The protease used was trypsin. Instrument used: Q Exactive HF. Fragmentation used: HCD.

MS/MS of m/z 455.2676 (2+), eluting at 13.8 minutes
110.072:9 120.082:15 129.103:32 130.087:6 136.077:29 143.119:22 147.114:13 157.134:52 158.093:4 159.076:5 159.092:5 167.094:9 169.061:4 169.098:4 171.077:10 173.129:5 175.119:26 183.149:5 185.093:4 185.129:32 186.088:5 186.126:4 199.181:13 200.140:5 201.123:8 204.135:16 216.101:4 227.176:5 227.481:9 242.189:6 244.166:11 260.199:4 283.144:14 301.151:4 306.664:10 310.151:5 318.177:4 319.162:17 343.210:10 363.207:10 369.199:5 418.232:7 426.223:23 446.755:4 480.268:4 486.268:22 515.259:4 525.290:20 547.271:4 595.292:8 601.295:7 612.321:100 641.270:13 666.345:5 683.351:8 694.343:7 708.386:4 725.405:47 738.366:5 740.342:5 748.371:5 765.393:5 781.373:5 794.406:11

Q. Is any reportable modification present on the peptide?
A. Yes, carbamidomethylation on H7.

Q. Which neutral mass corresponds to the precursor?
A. 908.521 Da, obtained as 2 × (m/z − 1.00728).

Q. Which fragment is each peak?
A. 612.32 y(5); 157.13 a(2); 725.41 y(6); 185.13 b(2); 175.12 y(1); 426.22 y(3); 525.29 y(4); 199.18 internal LI-28; 306.66 y(5)^2+; 363.21 y(6)^2+; 110.07 immonium H; 201.12 internal IS; 595.29 y(5)-17; 227.18 internal LI; 173.13 internal IS-28; 369.20 y(2); 708.39 y(6)-17; 158.09 y(1)-17; 446.76 precursor-17^2+

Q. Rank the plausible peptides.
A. ALISVGH(cam)R
Estimated probability: 90%

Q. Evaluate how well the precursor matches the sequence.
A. The theoretical m/z is 455.2669, which gives an error of +1.6 ppm.

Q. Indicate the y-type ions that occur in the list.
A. y1, y2, y3, y4, y5 and y6.